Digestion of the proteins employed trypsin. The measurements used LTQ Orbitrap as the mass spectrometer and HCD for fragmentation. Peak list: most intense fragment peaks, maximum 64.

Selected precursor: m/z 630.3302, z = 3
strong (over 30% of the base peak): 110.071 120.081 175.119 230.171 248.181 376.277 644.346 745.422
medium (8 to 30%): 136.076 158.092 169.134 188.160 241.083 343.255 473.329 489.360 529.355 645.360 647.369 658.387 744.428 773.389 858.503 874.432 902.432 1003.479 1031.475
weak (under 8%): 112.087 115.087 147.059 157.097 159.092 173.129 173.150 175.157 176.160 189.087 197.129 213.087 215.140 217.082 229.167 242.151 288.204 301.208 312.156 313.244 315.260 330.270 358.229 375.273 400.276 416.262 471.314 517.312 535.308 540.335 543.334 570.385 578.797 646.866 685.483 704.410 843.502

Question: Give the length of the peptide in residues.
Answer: A total of 14 residues.

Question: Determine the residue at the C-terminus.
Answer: The residue is arginine (R).

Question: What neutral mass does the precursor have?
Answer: (m/z − 1.00728) × 3 = 1887.969 Da.

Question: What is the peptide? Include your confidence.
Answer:
1) [+229.1629]-LGEDEEELSELQLR (0.99)

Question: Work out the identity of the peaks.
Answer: 112.087 [imm. R-NH3]; 158.092 [y1-NH3]; 175.119 [y1]; 230.171 [cleaved tag]; 288.204 [y2]; 315.260 [a1]; 343.255 [b1]; 400.276 [b2]; 416.262 [y3]; 644.346 [b4]; 658.387 [y5]; 745.422 [y6]; 773.389 [b5]; 858.503 [y7]; 874.432 [a6]; 902.432 [b6]; 1003.479 [a7]; 1031.475 [b7]

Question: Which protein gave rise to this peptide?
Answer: Zinc finger C3H1 domain-containing protein (ZFC3H1, O60293), residues 362 to 375.